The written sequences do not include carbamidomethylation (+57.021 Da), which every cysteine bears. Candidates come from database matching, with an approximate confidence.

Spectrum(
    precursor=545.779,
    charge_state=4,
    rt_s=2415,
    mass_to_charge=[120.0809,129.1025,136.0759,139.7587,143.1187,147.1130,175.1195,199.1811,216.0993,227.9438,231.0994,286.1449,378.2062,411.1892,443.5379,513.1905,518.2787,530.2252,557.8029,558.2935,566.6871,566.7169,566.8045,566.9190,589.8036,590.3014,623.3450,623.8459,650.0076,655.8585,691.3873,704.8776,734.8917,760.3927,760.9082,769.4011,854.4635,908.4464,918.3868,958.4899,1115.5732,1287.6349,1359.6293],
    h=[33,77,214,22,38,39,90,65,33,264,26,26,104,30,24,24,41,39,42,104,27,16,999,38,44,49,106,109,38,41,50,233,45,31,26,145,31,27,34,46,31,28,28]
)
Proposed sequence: TNQEGLEYIPLRQYYHR
Posterior probability: 99%
Formula: C98H146N28O29 | Matched intensity: 67% | Observed mass: 2179.087 Da | Order not fixed by the main ion series: T1-N2, Q3-E4, L11-H16
Interpreted peaks: 566.8045 is y8^2, 704.8776 is y10^2, 136.0759 is Imm-Y, 769.4011 is y11^2, 623.8459 is y9^2 isotope, 623.3450 is y9^2, 558.2935 is y8-17^2, 378.2062 is y8^3, 175.1195 is y1, 518.2787 is y7^2, 530.2252 is b5, 918.3868 is b8-17, 216.0993 is b2, 1115.5732 is y8-17, 854.4635 is y13^2, 760.3927 is y11-18^2, 513.1905 is b5-17

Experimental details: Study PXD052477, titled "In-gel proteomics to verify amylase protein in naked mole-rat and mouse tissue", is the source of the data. Species listed for the study: Mus musculus and Heterocephalus glaber. Sample conditions: extract: in-gel tryptic digest. Digestion was done with trypsin. Setup: Orbitrap Exploris 480, HCD.